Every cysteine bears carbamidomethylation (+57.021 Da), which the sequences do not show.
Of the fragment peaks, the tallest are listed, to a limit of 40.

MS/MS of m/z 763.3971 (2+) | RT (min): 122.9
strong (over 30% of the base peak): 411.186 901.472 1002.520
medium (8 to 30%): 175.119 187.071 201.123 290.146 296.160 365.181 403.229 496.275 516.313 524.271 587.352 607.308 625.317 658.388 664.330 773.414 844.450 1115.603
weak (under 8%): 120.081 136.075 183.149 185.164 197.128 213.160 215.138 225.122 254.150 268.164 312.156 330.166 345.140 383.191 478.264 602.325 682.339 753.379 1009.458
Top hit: [Gln->pyro-Glu]-QLADITGADAALIDR
Est. probability: 99%
Modifications: cyclisation to pyroglutamate on the N-terminus; Theoretical neutral mass: 1524.7784 Da; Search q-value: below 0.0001; Taxon: Rhizobium johnstonii; Neutral mass: 1524.780 Da; Order not shown by the fragments: Q1-L2
Annotation: y1+ 175.119 | int(AD) 187.071 | a2+ 197.128 | int(IT) 215.138 | b2+ 225.122 | a3+ 268.164 | y2+ 290.146 | b3+ 296.160 | int(DIT-H2O) 312.156 | int(DIT) 330.166 | int(TGAD) 345.140 | a4+ 383.191 | y3+ 403.229 | b4+ 411.186 | a5+ 496.275 | y4+ 516.313 | b5+ 524.271 | y5+ 587.352 | b6-H2O+ 607.308 | b6+ 625.317 | y6+ 658.388 | b7-H2O+ 664.330 | b7+ 682.339 | b8+ 753.379 | y7+ 773.414 | y8+ 844.450 | y9+ 901.472 | y10+ 1002.520 | y11+ 1115.603

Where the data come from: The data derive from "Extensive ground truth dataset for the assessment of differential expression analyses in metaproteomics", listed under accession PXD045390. Protein digestion was performed with trypsin. Instrument and fragmentation method: Orbitrap Exploris 480, HCD.